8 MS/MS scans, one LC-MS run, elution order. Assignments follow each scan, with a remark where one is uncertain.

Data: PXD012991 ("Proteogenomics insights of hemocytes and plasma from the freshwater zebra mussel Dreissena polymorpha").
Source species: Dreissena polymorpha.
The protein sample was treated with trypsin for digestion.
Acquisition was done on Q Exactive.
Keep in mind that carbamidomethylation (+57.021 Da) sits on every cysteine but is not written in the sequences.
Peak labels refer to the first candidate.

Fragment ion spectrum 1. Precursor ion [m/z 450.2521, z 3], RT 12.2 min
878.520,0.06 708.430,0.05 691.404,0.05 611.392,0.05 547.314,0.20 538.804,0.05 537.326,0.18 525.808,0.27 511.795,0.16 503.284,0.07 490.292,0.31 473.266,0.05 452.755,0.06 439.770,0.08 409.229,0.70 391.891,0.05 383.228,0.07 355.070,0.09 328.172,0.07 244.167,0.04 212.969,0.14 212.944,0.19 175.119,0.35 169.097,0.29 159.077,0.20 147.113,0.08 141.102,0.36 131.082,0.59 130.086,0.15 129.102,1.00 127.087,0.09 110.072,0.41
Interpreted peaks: 110.07 [immonium H]; 131.08 [a2]; 141.10 [int. AP-CO]; 159.08 [b2]; 169.10 [int. AP]; 175.12 [y1]; 409.23 [y3]; 452.76 [y8-NH3 2+]; 503.28 [y9-NH3 2+]; 511.80 [y9 2+]; 537.33 [y4]; 538.80 [y10-NH3 2+]; 547.31 [y10 2+]; 691.40 [y5-NH3]; 708.43 [y5]
Putative IDs:
#1 SAPATGGVK(carb)KPHR: fair

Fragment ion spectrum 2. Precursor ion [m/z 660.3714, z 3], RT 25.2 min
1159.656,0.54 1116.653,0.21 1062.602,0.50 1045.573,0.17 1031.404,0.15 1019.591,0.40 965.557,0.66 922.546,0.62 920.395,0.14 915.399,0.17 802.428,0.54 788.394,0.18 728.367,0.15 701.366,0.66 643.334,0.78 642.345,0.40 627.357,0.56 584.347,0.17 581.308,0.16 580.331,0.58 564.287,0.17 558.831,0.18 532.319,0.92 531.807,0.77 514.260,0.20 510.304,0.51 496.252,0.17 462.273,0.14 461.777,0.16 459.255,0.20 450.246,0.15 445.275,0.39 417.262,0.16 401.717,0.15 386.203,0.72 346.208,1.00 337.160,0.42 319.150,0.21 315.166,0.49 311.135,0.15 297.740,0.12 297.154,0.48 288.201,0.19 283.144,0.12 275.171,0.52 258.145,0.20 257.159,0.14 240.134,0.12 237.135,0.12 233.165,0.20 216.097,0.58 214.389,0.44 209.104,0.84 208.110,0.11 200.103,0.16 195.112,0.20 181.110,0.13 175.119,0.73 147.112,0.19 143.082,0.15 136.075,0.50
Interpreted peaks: 175.12 [y1]; 181.11 [a2]; 209.10 [b2]; 319.15 [b3-H2O]; 337.16 [b3]; 401.72 [b8-H2O 2+]; 450.25 [b4]; 459.26 [b9 2+]; 462.27 [int. PPPAV]; 531.81 [y10 2+]; 564.29 [b6]; 580.33 [y11 2+]; 627.36 [y5]; 802.43 [b8-H2O]; 965.56 [y9]; 1045.57 [y10-NH3]; 1062.60 [y10]; 1159.66 [y11]
Putative IDs:
#1 HAQIGGKQPPPAVAPK(carb)PSR: tentative

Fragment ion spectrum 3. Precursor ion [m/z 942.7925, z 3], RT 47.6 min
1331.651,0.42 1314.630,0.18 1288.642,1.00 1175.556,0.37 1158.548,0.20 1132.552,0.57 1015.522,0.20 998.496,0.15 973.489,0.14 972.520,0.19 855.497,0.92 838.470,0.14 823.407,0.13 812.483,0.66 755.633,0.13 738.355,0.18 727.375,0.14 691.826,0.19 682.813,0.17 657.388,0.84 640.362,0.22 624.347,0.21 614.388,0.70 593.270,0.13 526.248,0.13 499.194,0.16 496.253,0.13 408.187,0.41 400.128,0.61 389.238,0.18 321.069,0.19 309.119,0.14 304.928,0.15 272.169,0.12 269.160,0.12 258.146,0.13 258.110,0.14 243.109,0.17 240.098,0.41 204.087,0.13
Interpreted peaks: 240.10 [b2-H2O]; 243.11 [int. NQ]; 258.11 [b2]; 258.15 [y2-H2O]; 269.16 [int. PK(carb)]; 321.07 [int. CC]; 389.24 [y3]; 400.13 [b3-H2O]; 496.25 [int. PVNNA]; 499.19 [b4-H2O]; 526.25 [b9-H2O 2+]; 640.36 [y5-NH3]; 657.39 [y5]; 682.81 [b12-H2O 2+]; 691.83 [b12 2+]; 823.41 [b7-H2O]; 838.47 [y7-NH3]; 855.50 [y7]; 998.50 [y8-NH3]; 1015.52 [y8]; 1158.55 [y9-NH3]; 1175.56 [y9]; 1314.63 [y11-NH3]; 1331.65 [y11]
Putative IDs:
#1 EQCVKPVNNANQLGVCCPTPK(carb)LEK: tentative

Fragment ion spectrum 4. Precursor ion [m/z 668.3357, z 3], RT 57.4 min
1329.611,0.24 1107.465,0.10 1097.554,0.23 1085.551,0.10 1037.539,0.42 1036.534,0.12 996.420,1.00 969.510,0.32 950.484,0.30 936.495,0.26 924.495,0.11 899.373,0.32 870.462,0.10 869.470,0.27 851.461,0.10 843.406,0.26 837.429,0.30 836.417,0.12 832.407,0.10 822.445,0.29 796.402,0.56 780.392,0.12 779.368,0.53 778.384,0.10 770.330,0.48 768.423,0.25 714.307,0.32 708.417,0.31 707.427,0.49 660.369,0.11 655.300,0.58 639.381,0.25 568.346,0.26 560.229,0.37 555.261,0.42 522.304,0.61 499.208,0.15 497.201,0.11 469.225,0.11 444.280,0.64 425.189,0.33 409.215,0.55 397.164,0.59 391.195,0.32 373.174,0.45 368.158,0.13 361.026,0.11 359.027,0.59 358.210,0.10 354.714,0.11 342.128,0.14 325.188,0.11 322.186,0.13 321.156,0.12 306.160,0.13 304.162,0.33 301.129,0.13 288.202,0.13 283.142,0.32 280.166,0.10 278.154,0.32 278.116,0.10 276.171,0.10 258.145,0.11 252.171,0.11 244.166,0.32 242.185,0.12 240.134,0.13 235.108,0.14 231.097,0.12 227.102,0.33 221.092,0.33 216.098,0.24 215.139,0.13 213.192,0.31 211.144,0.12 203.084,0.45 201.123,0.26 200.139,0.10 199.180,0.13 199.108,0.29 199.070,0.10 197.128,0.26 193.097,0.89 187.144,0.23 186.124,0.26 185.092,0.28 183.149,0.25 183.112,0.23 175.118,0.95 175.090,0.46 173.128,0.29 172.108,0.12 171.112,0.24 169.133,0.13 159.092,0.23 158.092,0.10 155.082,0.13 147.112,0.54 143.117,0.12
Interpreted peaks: 158.09 [y1-NH3]; 175.09 [a2]; 175.12 [y1]; 203.08 [b2]; 278.15 [b5-H2O 2+]; 322.19 [y2]; 409.22 [y3]; 522.30 [y4]; 707.43 [y6]; 822.45 [y7]; 969.51 [y8]
Putative IDs:
#1 AMIKEVDEDFDGKISFR as its M+3 isotope: firm
Modifications: none
Elemental formula: C88H138N22O29S
Calculated monoisotopic mass: 1998.9721 Da
Share of listed intensity explained: 17%
Bonds covered: 8 of 16
Protein: EF-hand domain-containing protein (DPMN_123039, A0A9D4GTP7)
Position in protein: 87-103
Order not shown by the fragments: A1-M2, I3-D9, G12-K13

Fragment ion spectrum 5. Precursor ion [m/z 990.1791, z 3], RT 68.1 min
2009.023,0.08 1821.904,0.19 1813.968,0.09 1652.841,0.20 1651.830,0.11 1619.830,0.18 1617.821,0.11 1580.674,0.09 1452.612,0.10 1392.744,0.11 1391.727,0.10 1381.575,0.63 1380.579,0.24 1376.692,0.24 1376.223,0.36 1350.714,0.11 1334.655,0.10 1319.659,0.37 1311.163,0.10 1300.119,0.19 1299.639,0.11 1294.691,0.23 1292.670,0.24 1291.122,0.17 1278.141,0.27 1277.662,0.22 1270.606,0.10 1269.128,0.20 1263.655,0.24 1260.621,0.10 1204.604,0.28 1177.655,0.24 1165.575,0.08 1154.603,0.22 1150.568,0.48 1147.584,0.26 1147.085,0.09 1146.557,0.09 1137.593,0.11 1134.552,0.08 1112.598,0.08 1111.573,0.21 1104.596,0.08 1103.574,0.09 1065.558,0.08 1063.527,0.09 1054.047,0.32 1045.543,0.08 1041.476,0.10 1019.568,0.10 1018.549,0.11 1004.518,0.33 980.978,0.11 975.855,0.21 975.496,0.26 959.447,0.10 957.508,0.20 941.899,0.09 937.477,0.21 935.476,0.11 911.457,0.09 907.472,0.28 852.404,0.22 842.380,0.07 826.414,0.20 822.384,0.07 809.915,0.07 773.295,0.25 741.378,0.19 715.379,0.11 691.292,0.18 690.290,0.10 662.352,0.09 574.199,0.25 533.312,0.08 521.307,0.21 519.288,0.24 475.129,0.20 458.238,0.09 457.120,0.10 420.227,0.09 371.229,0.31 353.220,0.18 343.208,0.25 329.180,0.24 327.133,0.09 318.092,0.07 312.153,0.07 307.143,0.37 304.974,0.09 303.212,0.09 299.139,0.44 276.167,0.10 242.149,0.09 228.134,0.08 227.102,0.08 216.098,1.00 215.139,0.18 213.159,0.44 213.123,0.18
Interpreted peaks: 216.10 [b2]; 303.21 [y2]; 312.15 [b3-NH3]; 329.18 [b3]; 519.29 [y4]; 842.38 [b8-H2O]; 852.40 [b16 2+]; 911.46 [y16 2+]; 935.48 [y8]; 1004.52 [y18 2+]; 1045.54 [y9-H2O]; 1054.05 [y19 2+]; 1063.53 [y9]; 1103.57 [y20 2+]; 1147.09 [y21 2+]; 1147.58 [y21 2+ M+1]; 1150.57 [y10]; 1204.60 [y22 2+]; 1260.62 [y23-NH3 2+]; 1263.66 [y11]; 1269.13 [y23 2+]; 1311.16 [y24-NH3 2+]; 1319.66 [y24 2+]; 1376.22 [y25 2+]; 1391.73 [y12]; 1619.83 [y14]; 1821.90 [y16]
Putative IDs:
#1 SQLTEDSVVSVSDLDKLSQTSLDSEKR as its M+2 isotope: good
Modifications: none
Elemental formula: C122H208N34O51
Calculated monoisotopic mass: 2965.4728 Da
Share of listed intensity explained: 33%
Bonds covered: 17 of 26
Protein: Protein kinase domain-containing protein (DPMN_067471, A0A9D4BTK8)
Position in protein: 332-358
Order not shown by the fragments: S1-Q2, S10-V11, S12-D13, L14-D15, T20-D23, S24-E25, K26-R27

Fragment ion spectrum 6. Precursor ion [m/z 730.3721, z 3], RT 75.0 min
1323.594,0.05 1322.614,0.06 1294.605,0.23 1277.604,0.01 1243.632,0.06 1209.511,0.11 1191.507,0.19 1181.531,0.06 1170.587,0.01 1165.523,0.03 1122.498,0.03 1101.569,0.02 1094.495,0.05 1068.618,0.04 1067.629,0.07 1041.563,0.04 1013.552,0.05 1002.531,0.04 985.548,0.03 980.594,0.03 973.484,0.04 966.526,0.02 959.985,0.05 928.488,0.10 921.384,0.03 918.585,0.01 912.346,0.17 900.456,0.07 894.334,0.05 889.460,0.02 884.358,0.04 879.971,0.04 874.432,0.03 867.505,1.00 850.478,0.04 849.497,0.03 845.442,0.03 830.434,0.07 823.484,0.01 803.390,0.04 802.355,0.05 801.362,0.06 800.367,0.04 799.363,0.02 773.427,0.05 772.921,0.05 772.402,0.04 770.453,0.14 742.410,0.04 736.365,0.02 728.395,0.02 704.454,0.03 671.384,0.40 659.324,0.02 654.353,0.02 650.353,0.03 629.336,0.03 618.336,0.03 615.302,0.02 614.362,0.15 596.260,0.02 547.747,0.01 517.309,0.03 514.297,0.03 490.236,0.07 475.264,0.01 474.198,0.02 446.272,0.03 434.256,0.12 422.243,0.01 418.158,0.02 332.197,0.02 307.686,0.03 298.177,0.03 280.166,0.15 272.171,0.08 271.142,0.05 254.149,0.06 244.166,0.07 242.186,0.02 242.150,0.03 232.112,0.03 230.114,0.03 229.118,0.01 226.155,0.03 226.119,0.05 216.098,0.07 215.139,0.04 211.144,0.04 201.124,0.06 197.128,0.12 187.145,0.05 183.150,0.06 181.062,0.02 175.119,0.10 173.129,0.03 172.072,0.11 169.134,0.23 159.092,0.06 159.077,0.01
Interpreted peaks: 159.08 [int. TG]; 169.13 [int. PV-CO]; 172.07 [b2]; 173.13 [int. IS-CO]; 175.12 [y1]; 183.15 [int. PI-CO]; 187.15 [int. TL-CO]; 197.13 [int. PV]; 201.12 [int. IS]; 211.14 [int. PI]; 215.14 [int. TL]; 226.12 [int. GPA]; 254.15 [int. PVG]; 271.14 [b3]; 280.17 [int. SPI-H2O]; 298.18 [int. SPI]; 307.69 [y6 2+]; 422.24 [int. PVGPA]; 434.26 [y9 2+]; 446.27 [y4]; 517.31 [y5]; 614.36 [y6]; 654.35 [y7-NH3]; 671.38 [y7]; 770.45 [y8]; 830.43 [y17 2+]; 849.50 [y9-H2O]; 850.48 [y9-NH3]; 867.51 [y9]; 879.97 [y18 2+]; 884.36 [a9]; 894.33 [b9-H2O]; 912.35 [b9]; 959.99 [y19 2+]; 980.59 [y10]; 1067.63 [y11]; 1094.50 [a11]; 1122.50 [b11]; 1181.53 [a12]; 1191.51 [b12-H2O]; 1209.51 [b12]; 1294.61 [a13]; 1322.61 [b13]
Putative IDs:
#1 GNVCVDTGSPISIPVGPATLGR plus a sodium ion in place of a proton (+21.982 Da), site not determined: good
Protein: ATP synthase subunit beta (DPMN_063231, A0A9D4HJY7)
Position in protein: 117-138

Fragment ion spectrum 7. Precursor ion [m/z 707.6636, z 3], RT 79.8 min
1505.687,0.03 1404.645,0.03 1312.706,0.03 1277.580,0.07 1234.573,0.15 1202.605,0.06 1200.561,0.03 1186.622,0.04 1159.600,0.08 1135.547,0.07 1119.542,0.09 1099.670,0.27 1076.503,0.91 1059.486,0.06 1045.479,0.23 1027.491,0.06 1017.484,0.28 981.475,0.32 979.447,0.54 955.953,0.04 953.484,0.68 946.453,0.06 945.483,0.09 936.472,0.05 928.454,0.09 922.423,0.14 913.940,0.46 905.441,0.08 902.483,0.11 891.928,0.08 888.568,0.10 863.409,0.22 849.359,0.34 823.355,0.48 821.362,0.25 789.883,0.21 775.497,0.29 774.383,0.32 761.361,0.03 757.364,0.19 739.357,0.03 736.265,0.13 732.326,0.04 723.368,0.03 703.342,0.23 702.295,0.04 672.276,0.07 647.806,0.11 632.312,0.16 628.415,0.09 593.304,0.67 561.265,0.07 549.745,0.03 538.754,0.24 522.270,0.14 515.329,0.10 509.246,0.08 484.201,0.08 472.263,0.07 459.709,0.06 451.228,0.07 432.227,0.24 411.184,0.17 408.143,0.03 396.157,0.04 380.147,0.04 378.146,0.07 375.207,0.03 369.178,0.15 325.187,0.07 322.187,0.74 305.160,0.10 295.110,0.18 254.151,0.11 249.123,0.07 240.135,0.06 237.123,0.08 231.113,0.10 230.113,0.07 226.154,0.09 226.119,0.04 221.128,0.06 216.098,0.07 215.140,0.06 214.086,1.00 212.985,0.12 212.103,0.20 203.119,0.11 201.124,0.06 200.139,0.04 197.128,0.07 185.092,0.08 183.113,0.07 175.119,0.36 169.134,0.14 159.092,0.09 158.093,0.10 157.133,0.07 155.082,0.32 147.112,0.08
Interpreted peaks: -
Putative IDs: no peptide assigned

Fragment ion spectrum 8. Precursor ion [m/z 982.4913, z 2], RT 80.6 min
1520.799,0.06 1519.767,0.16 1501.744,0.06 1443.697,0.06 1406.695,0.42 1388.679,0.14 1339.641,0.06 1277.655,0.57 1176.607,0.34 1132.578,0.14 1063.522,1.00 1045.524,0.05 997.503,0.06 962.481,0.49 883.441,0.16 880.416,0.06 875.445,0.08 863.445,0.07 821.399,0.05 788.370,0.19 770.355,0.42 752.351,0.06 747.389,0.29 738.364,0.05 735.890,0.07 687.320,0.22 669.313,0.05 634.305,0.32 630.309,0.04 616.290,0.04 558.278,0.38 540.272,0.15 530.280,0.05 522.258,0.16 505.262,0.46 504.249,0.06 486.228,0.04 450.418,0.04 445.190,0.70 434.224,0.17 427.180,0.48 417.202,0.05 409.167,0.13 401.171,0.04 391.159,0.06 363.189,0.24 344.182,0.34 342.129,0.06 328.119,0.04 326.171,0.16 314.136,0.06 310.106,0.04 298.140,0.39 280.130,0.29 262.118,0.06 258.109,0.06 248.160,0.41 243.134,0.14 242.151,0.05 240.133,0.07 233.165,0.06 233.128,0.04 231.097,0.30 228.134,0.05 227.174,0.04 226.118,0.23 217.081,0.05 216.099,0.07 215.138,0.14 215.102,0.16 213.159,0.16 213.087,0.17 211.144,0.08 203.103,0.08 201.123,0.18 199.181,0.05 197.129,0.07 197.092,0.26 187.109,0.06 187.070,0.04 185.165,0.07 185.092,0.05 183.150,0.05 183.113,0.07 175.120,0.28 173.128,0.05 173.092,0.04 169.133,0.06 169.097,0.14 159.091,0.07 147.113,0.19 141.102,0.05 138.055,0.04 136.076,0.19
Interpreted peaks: 147.11 [y1]; 185.09 [int. TT-H2O]; 187.07 [int. AD]; 187.11 [a2]; 197.09 [b2-H2O]; 197.13 [int. TL-H2O]; 203.10 [int. TT]; 213.09 [int. TE-H2O]; 215.10 [b2]; 215.14 [int. TL]; 216.10 [int. SQ]; 217.08 [int. DT]; 231.10 [int. TE]; 242.15 [int. QL]; 243.13 [int. EL]; 248.16 [y2]; 258.11 [int. AAD]; 298.14 [b3-H2O]; 326.17 [int. TEL-H2O]; 344.18 [int. TEL]; 363.19 [y3]; 417.20 [y4-NH3]; 427.18 [b4-H2O]; 434.22 [y4]; 445.19 [b4]; 505.26 [y5]; 530.28 [a5]; 540.27 [b5-H2O]; 558.28 [b5]; 616.29 [y6-H2O]; 634.31 [y6]; 669.31 [b6-H2O]; 687.32 [b6]; 747.39 [y7]; 770.36 [b7-H2O]; 788.37 [b7]; 875.45 [y8]; 883.44 [b8-H2O]; 962.48 [y9]; 1045.52 [y10-H2O]; 1063.52 [y10]; 1176.61 [y11]; 1277.66 [y12]; 1388.68 [y13-H2O]; 1406.70 [y13]; 1519.77 [y14]
Putative IDs:
#1 (ac)-ATTELETLTSQLEAADTK: good
Modifications: acetylation on the N-terminus
Elemental formula: C82H138N20O35
Calculated monoisotopic mass: 1962.9633 Da
Precursor mass error: +2.4 ppm
Share of listed intensity explained: 73%
Bonds covered: 15 of 17
Order not shown by the fragments: A1-T2, T3-E4